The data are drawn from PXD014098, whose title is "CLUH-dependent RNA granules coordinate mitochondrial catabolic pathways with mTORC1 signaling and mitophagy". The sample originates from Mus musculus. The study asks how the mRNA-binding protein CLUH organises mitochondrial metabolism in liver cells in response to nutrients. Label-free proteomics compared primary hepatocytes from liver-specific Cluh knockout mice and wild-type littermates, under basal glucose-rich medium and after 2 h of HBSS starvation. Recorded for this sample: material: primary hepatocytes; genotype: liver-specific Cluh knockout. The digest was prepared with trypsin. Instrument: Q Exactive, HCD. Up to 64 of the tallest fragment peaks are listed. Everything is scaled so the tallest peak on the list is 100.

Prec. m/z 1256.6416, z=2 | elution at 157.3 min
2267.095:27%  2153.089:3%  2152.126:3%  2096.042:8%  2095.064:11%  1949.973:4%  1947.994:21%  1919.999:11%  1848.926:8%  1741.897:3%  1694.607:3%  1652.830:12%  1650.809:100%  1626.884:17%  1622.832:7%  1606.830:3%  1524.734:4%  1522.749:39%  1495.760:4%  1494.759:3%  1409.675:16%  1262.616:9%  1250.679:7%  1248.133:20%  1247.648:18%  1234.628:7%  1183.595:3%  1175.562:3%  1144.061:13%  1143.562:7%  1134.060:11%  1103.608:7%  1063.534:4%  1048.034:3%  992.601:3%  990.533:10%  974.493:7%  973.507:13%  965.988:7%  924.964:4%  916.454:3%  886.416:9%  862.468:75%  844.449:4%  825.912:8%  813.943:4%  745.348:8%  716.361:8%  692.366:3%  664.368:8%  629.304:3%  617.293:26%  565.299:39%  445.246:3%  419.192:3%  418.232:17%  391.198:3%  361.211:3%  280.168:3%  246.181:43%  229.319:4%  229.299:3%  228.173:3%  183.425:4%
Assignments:
228.173  y2-H2O
246.181  y2
361.211  y3
418.232  y4
419.192  internal-VFGD
445.246  internal-PTVF
565.299  y5
617.293  internal-PTVFGD
629.304  b7
664.368  y6
813.943  y14²⁺
825.912  b16²⁺
844.449  y8-H2O
862.468  y8
886.416  b10
916.454  b18-NH3²⁺
924.964  b18²⁺
965.988  b19-NH3²⁺
973.507  y9-NH3
974.493  b19²⁺
990.533  y9
1048.034  b20²⁺
1063.534  y21²⁺
1103.608  y10
1134.060  b22²⁺
1143.562  y22²⁺
1144.061  y22²⁺+i
1183.595  b23²⁺
1247.648  parent-H2O²⁺
1248.133  parent-NH3²⁺
1250.679  y11
1262.616  b13
1409.675  b14
1494.759  a15
1495.760  a15+i
1522.749  b15
1622.832  a16
1626.884  y14
1650.809  b16
1741.897  y15
1848.926  b18
1919.999  a19
1947.994  b19
2095.064  b20
2267.095  b22
Interpretation: LLC[Carbamidomethyl]GGGAAADRGYFIQPTVFGDVK
Probability: 0.99
Formula: C113H174N30O33S
Error: +4.2 ppm
Explained intensity: 88%
Source protein: Aldehyde dehydrogenase, mitochondrial (Aldh2, P47738)
Species: Mus musculus
Residues the ladder does not order: G4-A7, R11-Y13, P17-T18